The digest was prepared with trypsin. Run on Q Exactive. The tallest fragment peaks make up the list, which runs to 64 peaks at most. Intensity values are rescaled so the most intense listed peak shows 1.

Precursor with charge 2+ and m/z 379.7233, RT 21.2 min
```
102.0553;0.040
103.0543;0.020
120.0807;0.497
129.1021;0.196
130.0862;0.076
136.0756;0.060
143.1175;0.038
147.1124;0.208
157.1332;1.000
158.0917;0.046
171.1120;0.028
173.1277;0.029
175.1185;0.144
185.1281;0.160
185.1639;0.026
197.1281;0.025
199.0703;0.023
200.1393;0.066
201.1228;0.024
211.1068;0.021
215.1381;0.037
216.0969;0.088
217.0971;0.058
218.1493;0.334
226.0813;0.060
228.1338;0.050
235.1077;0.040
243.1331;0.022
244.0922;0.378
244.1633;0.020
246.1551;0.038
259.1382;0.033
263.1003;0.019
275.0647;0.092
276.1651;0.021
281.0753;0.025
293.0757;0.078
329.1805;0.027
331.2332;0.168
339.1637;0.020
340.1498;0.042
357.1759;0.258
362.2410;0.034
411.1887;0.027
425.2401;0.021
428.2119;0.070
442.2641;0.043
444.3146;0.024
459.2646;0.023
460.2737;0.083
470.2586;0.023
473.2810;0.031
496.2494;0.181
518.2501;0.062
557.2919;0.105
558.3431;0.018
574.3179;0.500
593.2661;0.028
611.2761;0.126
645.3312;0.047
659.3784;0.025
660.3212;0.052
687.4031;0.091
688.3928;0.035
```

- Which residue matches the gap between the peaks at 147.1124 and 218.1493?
  Peak-to-peak difference 71.0369; matches alanine (A), residue mass 71.0371.

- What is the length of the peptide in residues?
  Residues: 7.

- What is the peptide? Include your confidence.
  ALNEIAK
P(correct): 99%

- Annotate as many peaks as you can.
  147.1124 [y1], 218.1493 [y2], 331.2332 [y3], 460.2737 [y4], 574.3179 [y5], 687.4031 [y6], 185.1281 [b2], 428.2119 [b4], 129.1021 [y1-H2O], 130.0862 [y1-NH3], 200.1393 [y2-H2O], 201.1228 [y2-NH3], 442.2641 [y4-H2O], 557.2919 [y5-NH3], 411.1887 [b4-NH3], 157.1332 [a2], 215.1381 [EI-CO internal], 216.0969 [NE-CO internal], 226.0813 [NE-H2O internal], 228.1338 [LN internal], 243.1331 [EI internal], 244.0922 [NE internal], 339.1637 [LNE-H2O internal], 357.1759 [LNE internal], 470.2586 [LNEI internal], 102.0553 [imm(E)]

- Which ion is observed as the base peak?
  The peak at m/z 157.1332 is the ion a2, which here means the first 2 residues (AL), charge 1+, minus CO.

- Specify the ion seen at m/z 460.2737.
  m/z 460.2737, ion y4, the last 4 residues (EIAK), charge 1+.